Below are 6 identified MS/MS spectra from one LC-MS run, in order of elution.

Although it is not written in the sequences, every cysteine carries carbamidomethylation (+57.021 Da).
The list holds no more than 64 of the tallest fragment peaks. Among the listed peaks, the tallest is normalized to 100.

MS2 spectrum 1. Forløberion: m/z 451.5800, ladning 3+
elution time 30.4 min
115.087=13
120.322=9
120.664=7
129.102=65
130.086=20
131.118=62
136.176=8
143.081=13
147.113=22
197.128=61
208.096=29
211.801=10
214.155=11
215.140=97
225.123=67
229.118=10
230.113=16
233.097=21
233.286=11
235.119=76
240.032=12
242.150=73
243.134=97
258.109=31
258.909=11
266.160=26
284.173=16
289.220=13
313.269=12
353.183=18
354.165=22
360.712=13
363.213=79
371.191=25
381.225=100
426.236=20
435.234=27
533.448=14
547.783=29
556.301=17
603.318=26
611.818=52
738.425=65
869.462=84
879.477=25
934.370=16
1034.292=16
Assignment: LQLEMTQKPHK 90%
Calculated monoisotopic mass: 1351.7282 Da
Mass error: -7.4 ppm
Peak assignments:
| m/z | ion |
|---|---|
| 147.113 | y1 |
| 284.173 | y2 |
| 381.225 | y3 |
| 738.425 | y6 |
| 869.462 | y7 |
| 435.234 | y7^2+ |
| 556.301 | y9^2+ |
| 242.150 | b2 |
| 129.102 | y1-18 |
| 130.086 | y1-17 |
| 266.160 | y2-18 |
| 363.213 | y3-18 |
| 360.712 | y6-18^2+ |
| 426.236 | y7-18^2+ |
| 547.783 | y9-17^2+ |
| 611.818 | y10-17^2+ |
| 225.123 | b2-17 |
| 214.155 | a2 |
| 353.183 | internal-QLE-18 |
| 371.191 | internal-QLE |

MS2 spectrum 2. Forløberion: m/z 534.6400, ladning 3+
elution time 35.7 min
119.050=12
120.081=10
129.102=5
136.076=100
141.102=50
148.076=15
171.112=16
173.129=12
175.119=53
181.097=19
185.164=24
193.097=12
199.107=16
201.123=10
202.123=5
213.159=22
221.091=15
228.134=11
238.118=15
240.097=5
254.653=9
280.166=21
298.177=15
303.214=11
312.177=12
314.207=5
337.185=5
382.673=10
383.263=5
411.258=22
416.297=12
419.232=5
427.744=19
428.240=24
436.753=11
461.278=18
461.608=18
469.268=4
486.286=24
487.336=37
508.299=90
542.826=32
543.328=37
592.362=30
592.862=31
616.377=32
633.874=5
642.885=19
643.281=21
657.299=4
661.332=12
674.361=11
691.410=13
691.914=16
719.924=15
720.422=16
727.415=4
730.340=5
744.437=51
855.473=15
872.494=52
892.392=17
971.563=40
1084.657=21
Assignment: YGPTVLVQQEALKR 99%
Calculated monoisotopic mass: 1600.8937 Da
Mass error: +2.8 ppm
Peak assignments:
| m/z | ion |
|---|---|
| 175.119 | y1 |
| 303.214 | y2 |
| 416.297 | y3 |
| 487.336 | y4 |
| 616.377 | y5 |
| 744.437 | y6 |
| 872.494 | y7 |
| 436.753 | y7^2+ |
| 971.563 | y8 |
| 486.286 | y8^2+ |
| 1084.657 | y9 |
| 542.826 | y9^2+ |
| 592.362 | y10^2+ |
| 642.885 | y11^2+ |
| 691.410 | y12^2+ |
| 461.278 | y12^3+ |
| 719.924 | y13^2+ |
| 221.091 | b2 |
| 727.415 | y6-17 |
| 855.473 | y7-17 |
| 427.744 | y7-18^2+ |
| 428.240 | y7-17^2+ |
| 633.874 | y11-18^2+ |
| 193.097 | a2 |
| 171.112 | internal-PT-28 |
| 173.129 | internal-TV-28 |
| 181.097 | internal-PT-18 |
| 185.164 | internal-VL-28 |
| 199.107 | internal-PT |
| 201.123 | internal-TV |
| 213.159 | internal-VL |
| 228.134 | internal-VQ |
| 280.166 | internal-PTV-18 |
| 298.177 | internal-PTV |
| 314.207 | internal-TVL |
| 411.258 | internal-PTVL |
| 136.076 | immonium Y |
| 543.328 | y9^2+ M+1 |
| 592.862 | y10^2+ M+1 |
| 691.914 | y12^2+ M+1 |
| 720.422 | y13^2+ M+1 |

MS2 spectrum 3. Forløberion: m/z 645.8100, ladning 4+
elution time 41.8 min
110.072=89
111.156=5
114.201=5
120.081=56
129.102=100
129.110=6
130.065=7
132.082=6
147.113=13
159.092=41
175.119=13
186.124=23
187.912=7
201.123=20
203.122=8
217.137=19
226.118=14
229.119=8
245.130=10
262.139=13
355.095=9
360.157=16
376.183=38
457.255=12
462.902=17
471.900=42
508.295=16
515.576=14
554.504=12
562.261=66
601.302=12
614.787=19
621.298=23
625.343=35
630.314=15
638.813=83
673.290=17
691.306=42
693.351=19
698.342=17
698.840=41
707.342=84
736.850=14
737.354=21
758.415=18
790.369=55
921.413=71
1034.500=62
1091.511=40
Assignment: (+43.01)-EPLVFGKTFTDHMLMVEWNDK 90%
Calculated monoisotopic mass: 2579.2189 Da
Mass error: -3.1 ppm
Peak assignments:
| m/z | ion |
|---|---|
| 147.113 | y1 |
| 262.139 | y2 |
| 376.183 | y3 |
| 562.261 | y4 |
| 691.306 | y5 |
| 790.369 | y6 |
| 921.413 | y7 |
| 1034.500 | y8 |
| 129.102 | y1-18 |
| 673.290 | y5-18 |
| 186.124 | internal-GK |
| 201.123 | internal-VE-28 |
| 217.137 | internal-ML-28 |
| 229.119 | internal-VE |
| 245.130 | internal-ML |
| 360.157 | internal-MVE |
| 110.072 | immonium H |
| 120.081 | immonium F |
| 159.092 | immonium W |

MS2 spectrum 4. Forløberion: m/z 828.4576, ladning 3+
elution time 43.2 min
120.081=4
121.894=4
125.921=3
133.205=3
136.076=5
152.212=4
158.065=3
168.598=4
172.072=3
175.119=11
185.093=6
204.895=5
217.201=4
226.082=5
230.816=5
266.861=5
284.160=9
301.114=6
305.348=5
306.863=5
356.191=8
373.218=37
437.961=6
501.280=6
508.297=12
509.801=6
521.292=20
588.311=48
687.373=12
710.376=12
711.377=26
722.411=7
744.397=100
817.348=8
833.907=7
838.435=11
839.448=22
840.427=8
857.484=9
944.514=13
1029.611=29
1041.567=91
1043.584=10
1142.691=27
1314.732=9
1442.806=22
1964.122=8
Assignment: TSLYVRPVLIGNEPSLGVSQPTR 99%
Calculated monoisotopic mass: 2482.3544 Da
Mass error: -1.4 ppm
Peak assignments:
| m/z | ion |
|---|---|
| 175.119 | y1 |
| 373.218 | y3 |
| 501.280 | y4 |
| 588.311 | y5 |
| 687.373 | y6 |
| 744.397 | y7 |
| 857.484 | y8 |
| 944.514 | y9 |
| 1041.567 | y10 |
| 521.292 | y10^2+ |
| 1029.611 | b9 |
| 1142.691 | b10 |
| 1442.806 | b13 |
| 356.191 | y3-17 |
| 284.160 | b3-18 |
| 172.072 | internal-GN |
| 185.093 | internal-PS |
| 301.114 | internal-GNE |
| 136.076 | immonium Y |

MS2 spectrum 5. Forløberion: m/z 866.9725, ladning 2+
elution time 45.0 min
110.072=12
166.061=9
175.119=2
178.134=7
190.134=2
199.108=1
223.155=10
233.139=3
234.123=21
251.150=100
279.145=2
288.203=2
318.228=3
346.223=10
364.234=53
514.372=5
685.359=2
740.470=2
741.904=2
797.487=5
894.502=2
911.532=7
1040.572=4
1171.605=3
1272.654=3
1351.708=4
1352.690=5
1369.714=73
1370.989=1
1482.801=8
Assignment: LHIPTMENGPELILR 99%
Calculated monoisotopic mass: 1731.9342 Da
Mass error: -2.2 ppm
Peak assignments:
| m/z | ion |
|---|---|
| 175.119 | y1 |
| 288.203 | y2 |
| 514.372 | y4 |
| 740.470 | y6 |
| 797.487 | y7 |
| 911.532 | y8 |
| 1040.572 | y9 |
| 1171.605 | y10 |
| 1272.654 | y11 |
| 1369.714 | y12 |
| 685.359 | y12^2+ |
| 1482.801 | y13 |
| 741.904 | y13^2+ |
| 251.150 | b2 |
| 364.234 | b3 |
| 894.502 | y8-17 |
| 1351.708 | y12-18 |
| 1352.690 | y12-17 |
| 233.139 | b2-18 |
| 346.223 | b3-18 |
| 223.155 | a2 |
| 199.108 | internal-PT |
| 110.072 | immonium H |

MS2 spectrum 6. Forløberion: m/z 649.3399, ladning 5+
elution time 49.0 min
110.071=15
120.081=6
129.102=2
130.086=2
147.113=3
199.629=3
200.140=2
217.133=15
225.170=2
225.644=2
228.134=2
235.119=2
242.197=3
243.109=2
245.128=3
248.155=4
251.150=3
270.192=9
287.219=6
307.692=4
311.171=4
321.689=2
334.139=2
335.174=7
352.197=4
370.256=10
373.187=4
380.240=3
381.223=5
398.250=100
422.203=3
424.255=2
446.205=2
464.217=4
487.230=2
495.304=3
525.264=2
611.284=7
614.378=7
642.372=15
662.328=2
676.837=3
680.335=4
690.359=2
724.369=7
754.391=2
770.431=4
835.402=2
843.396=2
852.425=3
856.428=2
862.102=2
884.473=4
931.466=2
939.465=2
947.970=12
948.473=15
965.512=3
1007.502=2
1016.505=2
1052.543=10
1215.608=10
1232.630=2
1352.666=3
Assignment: RIQPFQNLTLHPASSSLHYSLQLFEGMK 99%
Calculated monoisotopic mass: 3241.6706 Da
Mass error: -2.3 ppm
Peak assignments:
| m/z | ion |
|---|---|
| 147.113 | y1 |
| 335.174 | y3 |
| 464.217 | y4 |
| 611.284 | y5 |
| 724.369 | y6 |
| 852.425 | y7 |
| 965.512 | y8 |
| 1052.543 | y9 |
| 1215.608 | y10 |
| 1352.666 | y11 |
| 676.837 | y11^2+ |
| 947.970 | y17^2+ |
| 1016.505 | y18^2+ |
| 270.192 | b2 |
| 398.250 | b3 |
| 199.629 | b3^2+ |
| 495.304 | b4 |
| 248.155 | b4^2+ |
| 642.372 | b5 |
| 321.689 | b5^2+ |
| 770.431 | b6 |
| 884.473 | b7 |
| 129.102 | y1-18 |
| 130.086 | y1-17 |
| 446.205 | y4-18 |
| 835.402 | y7-17 |
| 939.465 | y17-17^2+ |
| 1007.502 | y18-18^2+ |
| 380.240 | b3-18 |
| 381.223 | b3-17 |
| 242.197 | a2 |
| 370.256 | a3 |
| 614.378 | a5 |
| 200.140 | internal-NL-28 |
| 217.133 | internal-PF-28 |
| 228.134 | internal-NL |
| 235.119 | internal-HP |
| 243.109 | internal-QN |
| 245.128 | internal-PF |
| 251.150 | internal-LH |
| 334.139 | internal-FEG |
| 352.197 | internal-TLH |
| 373.187 | internal-QPF |
| 487.230 | internal-PFQN |
| 110.071 | immonium H |
| 120.081 | immonium F |
| 948.473 | y17^2+ M+1 |

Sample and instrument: The sample was taken from Homo sapiens. Peptide fragmentation: HCD.